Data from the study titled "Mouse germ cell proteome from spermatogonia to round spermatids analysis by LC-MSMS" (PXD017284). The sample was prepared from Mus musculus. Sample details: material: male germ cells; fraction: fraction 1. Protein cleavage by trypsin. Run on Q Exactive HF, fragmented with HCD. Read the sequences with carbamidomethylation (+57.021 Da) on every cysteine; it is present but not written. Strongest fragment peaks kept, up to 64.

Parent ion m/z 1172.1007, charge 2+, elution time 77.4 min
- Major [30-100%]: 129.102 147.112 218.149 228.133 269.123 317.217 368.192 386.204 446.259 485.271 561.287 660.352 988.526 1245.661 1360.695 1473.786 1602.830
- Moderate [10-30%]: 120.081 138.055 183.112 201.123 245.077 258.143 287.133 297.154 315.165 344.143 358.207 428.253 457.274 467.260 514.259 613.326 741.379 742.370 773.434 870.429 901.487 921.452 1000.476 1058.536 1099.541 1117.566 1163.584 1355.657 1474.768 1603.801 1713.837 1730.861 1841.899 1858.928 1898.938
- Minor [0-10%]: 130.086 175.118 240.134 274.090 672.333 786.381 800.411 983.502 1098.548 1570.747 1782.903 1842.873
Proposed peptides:
#1 GAVSAVQQELDKESGALVDEVAK (0.99)
Molecular formula: C99H167N27O38 | Precursor mass error: -4.1 ppm | Matched intensity: 84% | Bond coverage: 19 of 22 | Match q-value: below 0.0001 | Order not fixed by the main ion series: G1-V3, G15-A16
Peak labels:
y1-H2O: 129.102
y1-NH3: 130.086
y1: 147.112
y2-NH3: 201.123
y2: 218.149
b3: 228.133
internal KE-H2O: 240.134
internal DE: 245.077
internal KE: 258.143
b4-H2O: 297.154
b4: 315.165
y3: 317.217
internal VDE: 344.143
a5: 358.207
b5-H2O: 368.192
b5: 386.204
y4-H2O: 428.253
y4: 446.259
a6: 457.274
b6-H2O: 467.260
b6: 485.271
y5: 561.287
b7: 613.326
y6: 660.352
y13-NH3(2+): 672.333
b8: 741.379
y7: 773.434
b9: 870.429
y9: 901.487
y17-NH3(2+): 921.452
b10: 983.502
y10: 988.526
y20(2+): 1058.536
b11: 1098.548
y11-H2O: 1099.541
y11: 1117.566
precursor-NH3(2+): 1163.584
y12: 1245.661
b13: 1355.657
y13: 1360.695
y14: 1473.786
b16: 1570.747
y15: 1602.830
y16-NH3: 1713.837
y16: 1730.861
b18: 1782.903
y17-NH3: 1841.899
y17: 1858.928